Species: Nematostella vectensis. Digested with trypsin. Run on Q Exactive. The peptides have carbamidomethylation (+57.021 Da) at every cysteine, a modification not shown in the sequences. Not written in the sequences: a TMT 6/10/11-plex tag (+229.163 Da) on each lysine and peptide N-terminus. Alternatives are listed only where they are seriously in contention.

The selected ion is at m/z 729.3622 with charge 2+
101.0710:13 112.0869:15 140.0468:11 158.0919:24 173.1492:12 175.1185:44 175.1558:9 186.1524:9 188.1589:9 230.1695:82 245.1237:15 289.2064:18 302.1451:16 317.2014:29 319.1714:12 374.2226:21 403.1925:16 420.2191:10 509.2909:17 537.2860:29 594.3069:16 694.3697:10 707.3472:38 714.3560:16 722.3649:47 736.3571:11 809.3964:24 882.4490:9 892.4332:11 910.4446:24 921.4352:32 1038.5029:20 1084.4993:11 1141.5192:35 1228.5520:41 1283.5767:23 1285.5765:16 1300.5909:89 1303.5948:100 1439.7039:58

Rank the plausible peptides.
SGYGQSTQTGSR
Posterior probability: 0.99

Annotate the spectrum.
101.07: imm(Q)
112.09: imm(R-NH3)
158.09: y1-NH3+
175.12: y1+
230.17: tag ion
245.12: y2-NH3+
289.21: a1+
302.15: y3-NH3+
317.20: b1+
319.17: y3+
374.22: b2+
403.19: y4-NH3+
420.22: y4+
509.29: a3+
537.29: b3+
594.31: b4+
694.37: a5+
722.36: b5+
736.36: y7+
809.40: b6+
882.45: a7+
892.43: b7-H2O+
910.44: b7+
921.44: y9+
1038.50: b8+
1084.50: y10+
1141.52: y11+

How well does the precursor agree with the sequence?
Theoretical m/z = 729.3627, thus error = -0.7 ppm.